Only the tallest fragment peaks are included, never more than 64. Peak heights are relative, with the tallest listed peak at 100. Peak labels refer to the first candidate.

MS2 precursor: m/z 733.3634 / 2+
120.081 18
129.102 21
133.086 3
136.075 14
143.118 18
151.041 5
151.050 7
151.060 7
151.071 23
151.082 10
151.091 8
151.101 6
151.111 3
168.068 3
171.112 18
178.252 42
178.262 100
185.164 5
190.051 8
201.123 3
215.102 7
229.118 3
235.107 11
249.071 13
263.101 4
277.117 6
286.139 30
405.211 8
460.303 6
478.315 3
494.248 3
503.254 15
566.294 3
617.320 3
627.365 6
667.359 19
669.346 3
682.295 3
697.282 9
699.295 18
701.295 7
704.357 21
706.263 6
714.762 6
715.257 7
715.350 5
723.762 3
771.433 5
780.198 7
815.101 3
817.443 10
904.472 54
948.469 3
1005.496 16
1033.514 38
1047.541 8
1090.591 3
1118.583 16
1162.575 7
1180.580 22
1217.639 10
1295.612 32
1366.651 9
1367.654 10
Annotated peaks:
y2+ +DD: 249.071
y5+ +RIV: 617.320
y6+ +S: 704.357
y7+ +L: 817.443
y8+ +S: 904.472
y9+ +E: 1033.514
y10+ +F: 1180.580
y11+ +D: 1295.612
y12+ +A: 1366.651
b2+ +VA: 171.112
b3+ +D: 286.139
b9+: 1005.496
b9++: 503.254
b10+ +I: 1118.583
b11+ +V: 1217.639
y10-H2O+: 1162.575
b9-H2O++: 494.248
a2+: 143.118
a10+: 1090.591
int. SL: 201.123
int. VD: 215.102
int. DF-CO: 235.107
int. DF: 263.101
int. FE: 277.117
imm. F: 120.081
y12+ 13C: 1367.654
Top candidate: VADFESLSRIVDD
Confidence: secure, 99%
PTMs: none
Cleavages seen: 11 of 12
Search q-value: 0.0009
Species: Homo sapiens

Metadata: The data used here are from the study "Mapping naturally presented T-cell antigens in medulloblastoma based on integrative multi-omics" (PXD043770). Material from Homo sapiens was analysed. Tissue lysed in CHAPS buffer; HLA-I (W6/32) and HLA-II (Tü39/L243) immunoaffinity purification, TFA elution, ultrafiltration; some ZipTip C18 desalted, others direct injection; label-free DDA on Orbitrap Fusion Lumos. Experimental condition: material: brain tumor tissue; clinical group: medulloblastoma; extract: HLA class II immunoprecipitation (Tü39 and L243). No digest: the peptides were measured without adding a protease. Instrument = Orbitrap Fusion Lumos; fragmentation = HCD.